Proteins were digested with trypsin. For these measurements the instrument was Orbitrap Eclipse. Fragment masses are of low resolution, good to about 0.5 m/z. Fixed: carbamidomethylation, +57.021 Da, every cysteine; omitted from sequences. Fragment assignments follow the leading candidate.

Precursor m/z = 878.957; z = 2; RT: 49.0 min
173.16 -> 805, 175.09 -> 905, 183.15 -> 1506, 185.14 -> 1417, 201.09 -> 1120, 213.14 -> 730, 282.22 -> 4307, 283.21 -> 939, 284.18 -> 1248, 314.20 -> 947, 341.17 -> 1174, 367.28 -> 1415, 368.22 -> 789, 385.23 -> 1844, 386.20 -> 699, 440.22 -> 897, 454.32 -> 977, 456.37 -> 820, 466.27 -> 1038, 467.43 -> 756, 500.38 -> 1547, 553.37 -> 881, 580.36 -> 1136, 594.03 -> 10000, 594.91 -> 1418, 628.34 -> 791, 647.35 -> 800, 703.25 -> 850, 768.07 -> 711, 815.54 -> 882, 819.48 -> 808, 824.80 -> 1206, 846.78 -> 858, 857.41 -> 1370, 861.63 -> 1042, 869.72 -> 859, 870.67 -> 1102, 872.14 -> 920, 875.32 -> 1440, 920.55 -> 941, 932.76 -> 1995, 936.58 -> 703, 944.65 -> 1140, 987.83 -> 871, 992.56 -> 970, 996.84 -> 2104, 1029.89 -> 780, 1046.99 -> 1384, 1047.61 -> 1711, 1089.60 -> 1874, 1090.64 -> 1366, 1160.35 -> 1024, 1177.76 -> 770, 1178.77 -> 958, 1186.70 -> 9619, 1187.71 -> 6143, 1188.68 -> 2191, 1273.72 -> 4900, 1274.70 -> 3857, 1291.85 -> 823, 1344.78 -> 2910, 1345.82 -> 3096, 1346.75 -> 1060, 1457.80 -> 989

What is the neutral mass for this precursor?
The calculation (m/z − 1.00728) × 2 returns 1755.899 Da.

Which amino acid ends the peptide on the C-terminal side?
R (arginine).

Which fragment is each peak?
173.16 = a(2) | 175.09 = y(1) | 183.15 = b(2)-H2O | 201.09 = b(2) | 282.22 = b(3)-H2O | 456.37 = a(5) | 466.27 = b(5)-H2O | 553.37 = b(6)-H2O | 594.03 = y(12)++ | 628.34 = y(13)-H2O++ | 647.35 = y(7) | 992.56 = y(10) | 1089.60 = y(11) | 1090.64 = y(11) M+1 | 1186.70 = y(12) | 1187.71 = y(12) M+1 | 1273.72 = y(13) | 1274.70 = y(13) M+1 | 1344.78 = y(14) | 1457.80 = y(15)

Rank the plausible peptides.
VTVIASPPDTETSVGGAR [secure]

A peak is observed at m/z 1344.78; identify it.
m/z 1344.78 represents y(14), namely the last 14 residues (ASPPDTETSVGGAR), charge 1+.

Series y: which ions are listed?
y1, y7, y10, y11, y12, y13, y14 and y15.

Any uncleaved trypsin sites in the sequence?
It has none.